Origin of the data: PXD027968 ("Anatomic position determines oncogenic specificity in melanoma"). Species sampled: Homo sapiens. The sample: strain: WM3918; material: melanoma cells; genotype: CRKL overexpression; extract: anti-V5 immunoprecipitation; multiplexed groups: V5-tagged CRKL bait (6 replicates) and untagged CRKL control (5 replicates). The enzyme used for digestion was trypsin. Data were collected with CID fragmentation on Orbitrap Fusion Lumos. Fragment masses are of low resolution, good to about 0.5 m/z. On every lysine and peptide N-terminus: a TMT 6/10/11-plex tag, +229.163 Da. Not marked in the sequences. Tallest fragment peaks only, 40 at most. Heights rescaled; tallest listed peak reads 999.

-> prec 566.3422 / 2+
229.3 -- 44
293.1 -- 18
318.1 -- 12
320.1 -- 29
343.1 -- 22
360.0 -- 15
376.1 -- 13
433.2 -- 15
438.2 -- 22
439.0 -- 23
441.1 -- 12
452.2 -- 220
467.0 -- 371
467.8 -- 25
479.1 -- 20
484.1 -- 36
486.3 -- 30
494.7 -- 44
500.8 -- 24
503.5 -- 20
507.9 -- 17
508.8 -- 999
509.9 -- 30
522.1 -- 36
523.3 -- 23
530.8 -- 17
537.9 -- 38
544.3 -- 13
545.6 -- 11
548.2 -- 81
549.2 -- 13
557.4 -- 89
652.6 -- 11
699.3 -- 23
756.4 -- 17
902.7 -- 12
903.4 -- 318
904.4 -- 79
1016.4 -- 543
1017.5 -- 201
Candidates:
  IWGLGFLP (confidence 99%)
Chemical formula: C55[13C]4H87N10[15N]O11 | Monoisotopic mass: 1130.6691 Da | Explained intensity: 36% | Bonds covered: 5 of 7 | Species: Homo sapiens | Measured neutral mass: 1130.670 Da | Specificity: one end was not made by the enzyme
Explained peaks:
376.1 → y_3
343.1 → b_1
699.3 → b_4
756.4 → b_5
903.4 → b_6
1016.4 → b_7
557.4 → parent-H2O++
904.4 → b_6 13C
1017.5 → b_7 13C